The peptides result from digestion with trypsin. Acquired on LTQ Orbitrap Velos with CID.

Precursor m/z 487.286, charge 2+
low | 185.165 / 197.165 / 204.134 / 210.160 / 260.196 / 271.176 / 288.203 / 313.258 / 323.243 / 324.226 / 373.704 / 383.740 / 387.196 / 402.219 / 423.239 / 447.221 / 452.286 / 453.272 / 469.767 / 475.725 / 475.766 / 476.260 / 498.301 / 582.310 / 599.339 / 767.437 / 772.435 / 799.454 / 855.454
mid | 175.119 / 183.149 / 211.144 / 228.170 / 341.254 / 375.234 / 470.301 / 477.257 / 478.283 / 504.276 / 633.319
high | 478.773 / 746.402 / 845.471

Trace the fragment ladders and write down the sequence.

The precursor is at m/z 487.286, its charge is 2+, and its neutral mass is 972.557 Da.

y ladder, starting at 19.018 for water plus a proton, read from the C-terminus:
y1 175.119: +156.101 = R
y2 288.203: +113.084 = L/I
y3 375.234: +87.031 = S
y4 504.276: +129.042 = E
y5 633.319: +129.043 = E
y6 746.402: +113.083 = L/I
y7 845.471: +99.069 = V
What is left from the last y ion to MH+: 128.09 = K

For the b series, read from the N-terminus and start from a proton (1.007):
b2 228.170: +227.163 = a gap that could be K + V
b3 341.254: +113.084 = L/I
b4 470.301: +129.047 = E
b5 599.339: +129.038 = E
b7 799.454: +200.115 = a gap that could be L/I + S, or T + V
From the final b ion to the full peptide (MH+, water subtracted): 156.10 = R

The spectrum matches KVIEESIR, whose calculated mass is 972.560 Da. Note that the steps do not separate L from I.

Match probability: 99%
Peak labels: 175.119 [y1]; 210.160 [b2-H2O]; 211.144 [b2-NH3]; 228.170 [b2]; 271.176 [y2-NH3]; 288.203 [y2]; 313.258 [a3]; 323.243 [b3-H2O]; 324.226 [b3-NH3]; 341.254 [b3]; 373.704 [y6²⁺]; 375.234 [y3]; 423.239 [y7²⁺]; 452.286 [b4-H2O]; 453.272 [b4-NH3]; 470.301 [b4]; 478.283 [prec-H2O²⁺]; 478.773 [prec-NH3²⁺]; 504.276 [y4]; 582.310 [b5-NH3]; 599.339 [b5]; 633.319 [y5]; 746.402 [y6]; 799.454 [b7]; 845.471 [y7]